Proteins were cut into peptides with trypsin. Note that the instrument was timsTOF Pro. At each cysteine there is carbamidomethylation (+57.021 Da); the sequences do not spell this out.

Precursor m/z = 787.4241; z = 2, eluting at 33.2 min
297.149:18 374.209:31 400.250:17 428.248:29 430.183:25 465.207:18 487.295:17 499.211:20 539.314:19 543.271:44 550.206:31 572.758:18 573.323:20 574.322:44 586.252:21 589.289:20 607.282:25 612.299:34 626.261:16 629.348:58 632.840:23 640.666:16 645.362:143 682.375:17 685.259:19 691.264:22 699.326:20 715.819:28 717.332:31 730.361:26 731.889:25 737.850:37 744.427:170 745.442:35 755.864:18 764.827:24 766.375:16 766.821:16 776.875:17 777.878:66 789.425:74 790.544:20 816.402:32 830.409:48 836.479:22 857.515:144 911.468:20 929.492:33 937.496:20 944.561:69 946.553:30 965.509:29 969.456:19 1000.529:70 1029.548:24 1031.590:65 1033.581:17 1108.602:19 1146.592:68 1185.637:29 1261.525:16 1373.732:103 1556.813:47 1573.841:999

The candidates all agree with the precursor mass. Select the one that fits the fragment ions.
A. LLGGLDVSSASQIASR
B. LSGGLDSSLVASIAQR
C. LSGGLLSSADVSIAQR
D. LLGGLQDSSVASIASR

Select B (LSGGLDSSLVASIAQR).

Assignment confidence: very high, 99%
Labelled peaks: y3 = 374.209; y4 = 487.295; y5 = 574.322; y6 = 645.362; y7 = 744.427; y8 = 857.515; y9 = 944.561; y10 = 1031.590; y11 = 1146.592; y14 = 1373.732; b5 = 428.248; b6 = 543.271; b8 = 717.332; b9 = 830.409; b10 = 929.492; b11 = 1000.529; b4-18 = 297.149; b7-18 = 612.299; b8-18 = 699.326; b10-18 = 911.468; a5 = 400.250; precursor = 1573.841